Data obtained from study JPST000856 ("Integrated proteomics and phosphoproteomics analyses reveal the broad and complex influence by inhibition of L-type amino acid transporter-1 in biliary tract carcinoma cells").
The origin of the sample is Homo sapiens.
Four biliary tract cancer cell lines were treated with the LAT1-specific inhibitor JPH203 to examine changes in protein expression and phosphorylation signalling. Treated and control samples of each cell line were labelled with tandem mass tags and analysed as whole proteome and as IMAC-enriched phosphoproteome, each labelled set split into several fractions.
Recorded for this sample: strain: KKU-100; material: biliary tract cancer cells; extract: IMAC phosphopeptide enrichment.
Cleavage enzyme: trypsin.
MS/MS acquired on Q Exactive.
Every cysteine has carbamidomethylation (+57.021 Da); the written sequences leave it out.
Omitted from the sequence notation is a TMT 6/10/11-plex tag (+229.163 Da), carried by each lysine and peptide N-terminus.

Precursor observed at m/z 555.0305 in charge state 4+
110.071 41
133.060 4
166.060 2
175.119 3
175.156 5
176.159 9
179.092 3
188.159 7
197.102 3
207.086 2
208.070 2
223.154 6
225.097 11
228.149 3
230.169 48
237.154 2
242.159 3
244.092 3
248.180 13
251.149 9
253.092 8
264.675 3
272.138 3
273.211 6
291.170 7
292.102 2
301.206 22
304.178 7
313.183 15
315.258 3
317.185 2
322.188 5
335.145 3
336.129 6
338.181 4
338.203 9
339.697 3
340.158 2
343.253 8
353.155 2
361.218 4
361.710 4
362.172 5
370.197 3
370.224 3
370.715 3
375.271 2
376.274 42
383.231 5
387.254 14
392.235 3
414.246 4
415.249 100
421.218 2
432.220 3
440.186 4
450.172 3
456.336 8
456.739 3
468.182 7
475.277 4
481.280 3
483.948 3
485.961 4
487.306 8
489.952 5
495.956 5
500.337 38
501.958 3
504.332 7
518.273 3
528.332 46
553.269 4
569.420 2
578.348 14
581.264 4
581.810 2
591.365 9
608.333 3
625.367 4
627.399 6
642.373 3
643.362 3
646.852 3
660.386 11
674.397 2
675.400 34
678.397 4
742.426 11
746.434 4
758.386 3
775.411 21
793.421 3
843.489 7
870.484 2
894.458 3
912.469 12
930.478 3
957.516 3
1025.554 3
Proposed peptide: ANIVDQSHLHDS(ph)SQK
Estimated confidence: probable, 95%
PTMs: phosphorylation on S12
Theoretical neutral mass: 2216.0993 Da
Matched intensity: 62%
Cleavages seen: 10 of 14
Protein match: Phosphoinositide 3-kinase regulatory subunit 4 (PIK3R4, Q99570)
Organism: Homo sapiens
Order not fixed by the main ion series: H8-S12
Peak labels:
y1+ +K	376.274
y2+ +Q	504.332
y3+ +S	591.365
b1+ +A	301.206
b2+ +N	415.249
b3+ +I	528.332
b4+ +V	627.399
b5+ +D	742.426
b6+ +Q	870.484
b7+ +S	957.516
y2-NH3+	487.306
y4-H3PO4+	660.386
y5-H3PO4+	775.411
y6-H3PO4+	912.469
y6-H3PO4++	456.739
y7-H3PO4+	1025.554
y8-H3PO4++	581.810
a1+	273.211
a2+	387.254
a3+	500.337
SH-CO internal	197.102
SH-H2O internal	207.086
HL-CO internal	223.154
SH internal	225.097
DQ internal	244.092
HL internal	251.149
HD internal	253.092
QSH-H2O internal	335.145
SHL internal	338.181
QSH internal	353.155
DQSH internal	468.182
imm. H	110.071
whole tag	230.169